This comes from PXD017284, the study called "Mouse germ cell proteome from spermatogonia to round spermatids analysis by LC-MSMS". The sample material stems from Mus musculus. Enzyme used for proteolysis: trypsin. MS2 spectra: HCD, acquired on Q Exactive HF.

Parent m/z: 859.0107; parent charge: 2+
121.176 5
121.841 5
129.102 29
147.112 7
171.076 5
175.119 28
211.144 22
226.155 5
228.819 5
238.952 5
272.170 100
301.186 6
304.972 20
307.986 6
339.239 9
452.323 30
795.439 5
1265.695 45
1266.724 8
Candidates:
- KPIIPQKEPSPLLEK [probable]
Elemental formula: C80H137N19O22; Calculated monoisotopic mass: 1716.0186 Da; Error: -6.8 ppm; Matched intensity: 23%; Bond coverage: 4 of 14; Organism: Mus musculus; Residues whose order the peaks leave open: K1-P2, P5-E14
Assignments:
* 452.323 = b4
* 129.102 = y1-H2O
* 339.239 = b3
* 147.112 = y1
* 226.155 = b2